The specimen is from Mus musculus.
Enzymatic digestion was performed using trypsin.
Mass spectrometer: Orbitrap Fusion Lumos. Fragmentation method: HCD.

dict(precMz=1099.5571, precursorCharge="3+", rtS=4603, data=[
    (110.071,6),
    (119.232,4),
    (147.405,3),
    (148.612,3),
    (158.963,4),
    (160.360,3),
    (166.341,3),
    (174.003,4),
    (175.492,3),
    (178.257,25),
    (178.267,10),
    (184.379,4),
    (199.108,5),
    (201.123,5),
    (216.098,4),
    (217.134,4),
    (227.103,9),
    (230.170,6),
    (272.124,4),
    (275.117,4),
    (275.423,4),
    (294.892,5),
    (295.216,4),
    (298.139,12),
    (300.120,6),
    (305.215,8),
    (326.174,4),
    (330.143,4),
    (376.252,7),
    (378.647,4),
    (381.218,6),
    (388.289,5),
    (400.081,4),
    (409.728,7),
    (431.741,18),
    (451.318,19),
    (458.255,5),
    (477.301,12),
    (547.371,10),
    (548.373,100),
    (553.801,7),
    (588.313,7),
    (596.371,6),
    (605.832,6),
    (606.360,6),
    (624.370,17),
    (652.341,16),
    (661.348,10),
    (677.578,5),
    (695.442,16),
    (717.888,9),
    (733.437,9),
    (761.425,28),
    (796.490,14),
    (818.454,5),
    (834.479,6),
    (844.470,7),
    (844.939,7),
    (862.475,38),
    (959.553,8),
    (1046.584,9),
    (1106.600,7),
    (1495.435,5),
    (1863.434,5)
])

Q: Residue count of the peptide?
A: 24 residues in total.

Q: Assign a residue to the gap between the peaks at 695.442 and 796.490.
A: With a residue mass of 101.048, threonine (T) matches the gap of 101.048.

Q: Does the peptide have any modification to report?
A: Yes. What should be reported: a TMTpro tag on the N-terminus, carbamidomethylation on C17 and a TMTpro tag on K24.

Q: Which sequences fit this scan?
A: [+304.2071]-ATFHTPFSQLGQSPEAC[+57.0215]SSYTFPK[+304.2071] (confident)

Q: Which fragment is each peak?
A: 110.071 (immonium H); 199.108 (int TP); 216.098 (int SQ); 227.103 (int PE); 298.139 (int PEA); 305.215 (cleaved tag); 376.252 (b1+); 381.218 (b4++); 431.741 (b5++); 451.318 (y1+); 477.301 (b2+); 548.373 (y2+); 553.801 (b7++); 588.313 (b8-H2O++); 596.371 (a3+); 606.360 (b3-H2O+); 624.370 (b3+); 652.341 (b9-H2O++); 661.348 (b9++); 695.442 (y3+); 717.888 (b10++); 733.437 (a4+); 761.425 (b4+); 796.490 (y4+); 834.479 (a5+); 844.470 (b5-H2O+); 844.939 (b13-H2O++); 862.475 (b5+); 959.553 (y5+); 1046.584 (y6+); 1106.600 (b7+)

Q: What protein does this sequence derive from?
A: Enoyl-CoA delta isomerase 2 (Eci2, Q9WUR2), residues 263 to 286.

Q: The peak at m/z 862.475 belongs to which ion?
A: m/z 862.475 represents b5+, namely the first 5 residues (ATFHT), charge 1+.